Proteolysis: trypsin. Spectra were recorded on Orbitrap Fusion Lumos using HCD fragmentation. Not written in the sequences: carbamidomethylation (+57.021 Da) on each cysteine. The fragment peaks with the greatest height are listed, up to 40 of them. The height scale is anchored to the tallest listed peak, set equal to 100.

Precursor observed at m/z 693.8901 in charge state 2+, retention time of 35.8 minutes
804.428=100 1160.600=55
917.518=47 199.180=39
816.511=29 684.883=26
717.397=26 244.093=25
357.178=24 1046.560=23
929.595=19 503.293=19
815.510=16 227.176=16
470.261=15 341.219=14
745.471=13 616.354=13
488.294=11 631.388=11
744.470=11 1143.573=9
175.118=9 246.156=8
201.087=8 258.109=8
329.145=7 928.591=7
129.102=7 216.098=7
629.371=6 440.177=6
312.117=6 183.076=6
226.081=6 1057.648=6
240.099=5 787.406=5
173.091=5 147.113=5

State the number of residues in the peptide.
11 residues long.

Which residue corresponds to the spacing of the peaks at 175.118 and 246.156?
They sit 71.038 apart, and that matches alanine (A) (residue mass 71.037).

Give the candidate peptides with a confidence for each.
LINELSTQK[+114.0429]AR (prob. 99%)

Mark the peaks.
175.118 is y1, 246.156 is y2, 488.294 is y3, 616.354 is y4, 717.397 is y5, 804.428 is y6, 917.518 is y7, 1046.560 is y8, 1160.600 is y9, 227.176 is b2, 341.219 is b3, 470.261 is b4, 787.406 is y6-NH3, 1143.573 is y9-NH3, 199.180 is a2, 684.883 is prec-H2O++, 216.098 is NE-CO internal, 226.081 is NE-H2O internal, 244.093 is NE internal, 357.178 is INE internal